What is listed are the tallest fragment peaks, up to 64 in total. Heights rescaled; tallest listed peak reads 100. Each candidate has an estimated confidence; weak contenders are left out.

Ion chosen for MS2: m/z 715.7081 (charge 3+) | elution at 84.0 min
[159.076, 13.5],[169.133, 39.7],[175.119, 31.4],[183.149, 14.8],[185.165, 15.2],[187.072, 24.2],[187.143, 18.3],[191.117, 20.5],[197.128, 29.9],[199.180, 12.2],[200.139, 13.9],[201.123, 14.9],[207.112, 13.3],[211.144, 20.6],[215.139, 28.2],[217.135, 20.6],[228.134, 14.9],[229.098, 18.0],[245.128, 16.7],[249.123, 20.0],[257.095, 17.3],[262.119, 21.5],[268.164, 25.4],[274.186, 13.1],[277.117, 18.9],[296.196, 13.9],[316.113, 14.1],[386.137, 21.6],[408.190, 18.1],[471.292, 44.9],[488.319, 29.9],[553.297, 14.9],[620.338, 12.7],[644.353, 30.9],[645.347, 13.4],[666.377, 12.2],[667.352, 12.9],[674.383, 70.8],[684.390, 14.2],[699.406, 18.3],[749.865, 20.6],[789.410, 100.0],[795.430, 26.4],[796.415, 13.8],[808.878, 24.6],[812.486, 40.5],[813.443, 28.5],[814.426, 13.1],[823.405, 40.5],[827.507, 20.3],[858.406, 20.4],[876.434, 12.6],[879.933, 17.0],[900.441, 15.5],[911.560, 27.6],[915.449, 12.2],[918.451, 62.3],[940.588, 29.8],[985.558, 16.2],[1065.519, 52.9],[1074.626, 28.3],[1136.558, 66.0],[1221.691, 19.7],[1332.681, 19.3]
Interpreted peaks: {"y1 +R": 175.119, "y2 +V": 274.186, "y4 +TI": 488.319, "y6 +GE": 674.383, "y7 +D": 789.410, "y8 +E": 918.451, "y9 +F": 1065.519, "y10 +A": 1136.558, "y12 +PV": 1332.681, "b2 +LT": 215.139, "b7": 684.390, "y4-NH3": 471.292, "y8-H2O": 900.441, "y15-H2O^2": 814.426, "b2-H2O": 197.128, "b3-H2O": 296.196, "b6-H2O": 553.297, "b7-H2O": 666.377, "b8-H2O": 795.430, "a2": 187.143, "internal AD-CO": 159.076, "internal AD": 187.072, "internal TV": 201.123, "internal FE-CO": 249.123, "internal PVA": 268.164, "internal FE": 277.117}
Assignment: LTVADALEPVAFEDGETIVR
Reliability: 99%
PTMs: none; Theoretical neutral mass: 2144.1001 Da; Share of listed intensity explained: 51%; Cleavages seen: 11 of 19; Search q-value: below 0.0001; Measured neutral mass: 2144.102 Da; Residues the ladder does not order: L1-T2, V3-L7, P9-V10, G15-E16, T17-I18

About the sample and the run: Sample: Nasonia vitripennis. Protein digestion was performed with trypsin. The spectra were recorded on Q Exactive HF.